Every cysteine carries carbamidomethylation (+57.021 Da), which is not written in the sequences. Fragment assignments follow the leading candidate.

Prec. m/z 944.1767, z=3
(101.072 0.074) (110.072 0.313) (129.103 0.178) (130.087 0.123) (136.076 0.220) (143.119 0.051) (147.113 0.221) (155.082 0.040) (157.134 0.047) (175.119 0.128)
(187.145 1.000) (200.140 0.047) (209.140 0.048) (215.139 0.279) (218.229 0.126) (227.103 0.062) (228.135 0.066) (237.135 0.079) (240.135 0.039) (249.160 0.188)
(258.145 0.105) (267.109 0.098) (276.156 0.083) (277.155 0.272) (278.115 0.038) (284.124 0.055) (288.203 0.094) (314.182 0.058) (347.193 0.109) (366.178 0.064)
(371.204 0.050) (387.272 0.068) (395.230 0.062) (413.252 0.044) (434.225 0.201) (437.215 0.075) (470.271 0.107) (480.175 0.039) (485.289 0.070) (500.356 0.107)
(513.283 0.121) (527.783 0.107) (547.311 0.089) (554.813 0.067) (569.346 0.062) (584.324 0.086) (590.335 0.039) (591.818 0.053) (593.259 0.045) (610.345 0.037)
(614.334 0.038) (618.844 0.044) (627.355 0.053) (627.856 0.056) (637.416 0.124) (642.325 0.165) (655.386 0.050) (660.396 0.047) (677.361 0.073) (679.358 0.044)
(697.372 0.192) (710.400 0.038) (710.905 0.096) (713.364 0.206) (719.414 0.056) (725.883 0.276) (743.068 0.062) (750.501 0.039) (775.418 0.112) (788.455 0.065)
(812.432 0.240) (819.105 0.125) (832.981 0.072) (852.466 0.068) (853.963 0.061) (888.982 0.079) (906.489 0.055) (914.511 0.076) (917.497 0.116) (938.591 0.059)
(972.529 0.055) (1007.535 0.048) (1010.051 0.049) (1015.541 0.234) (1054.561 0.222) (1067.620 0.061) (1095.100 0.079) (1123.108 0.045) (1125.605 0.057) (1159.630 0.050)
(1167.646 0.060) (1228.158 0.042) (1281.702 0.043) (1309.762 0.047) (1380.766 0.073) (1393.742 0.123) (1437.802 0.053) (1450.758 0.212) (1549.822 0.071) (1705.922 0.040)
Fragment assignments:
147.113: y1
276.156: y2
347.193: y3
434.225: y4
547.311: y5
660.396: y6
788.455: y7
917.497: y8
1167.646: y10
584.324: y10(2+)
1393.742: y12
697.372: y12(2+)
1450.758: y13
725.883: y13(2+)
1549.822: y14
775.418: y14(2+)
1705.922: y16
1010.051: y18(2+)
1095.100: y20(2+)
1159.630: y21(2+)
1228.158: y22(2+)
819.105: y22(3+)
277.155: b2
513.283: b4
642.325: b5
713.364: b6
812.432: b7
1054.561: b8
527.783: b8(2+)
1125.605: b9
591.818: b10(2+)
1281.702: b11
1380.766: b12
1437.802: b13
888.982: b16(2+)
129.103: y1-18
130.087: y1-17
258.145: y2-18
710.400: b13-18(2+)
249.160: a2
485.289: a4
614.334: a5
155.082: internal GP
209.140: internal VH-28
227.103: internal PE
228.135: internal AGV
237.135: internal VH
267.109: internal HE
284.124: internal GPE
314.182: internal K(gg)A
366.178: internal VHE
371.204: internal K(gg)AG
413.252: internal AVK(gg)
437.215: internal VHEA
470.271: internal VK(gg)AG
101.072: imm Q
110.072: imm H
136.076: imm Y
Leading candidate: LYVHEAVK(gg)AGVVGPELHEQLLSAEK
Probability correct: 99%
Mods: a diglycine remnant of ubiquitin on K8
Molecular formula: C127H204N34O39
Monoisotopic mass: 2829.5025 Da
Mass error: +2.0 ppm
Intensity explained: 62%
Cleavages seen: 22 of 24
From protein: Plectin (PLEC, Q15149)
Protein's organism: Homo sapiens
Order taken from the database: L1-Y2, P14-E15

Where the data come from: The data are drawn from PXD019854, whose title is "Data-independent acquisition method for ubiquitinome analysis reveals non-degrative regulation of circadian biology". The sample was sourced from Homo sapiens. Sample conditions: strain: U2OS; material: cells; treatment: MG132 (proteasome inhibitor); dose: 10 µM; time: 4 h; medium: DMEM with 10% fetal bovine serum; extract: diGly (K-ε-GG) antibody enrichment; fraction: pool P2. The digesting enzyme was trypsin. Setup: Q Exactive, HCD.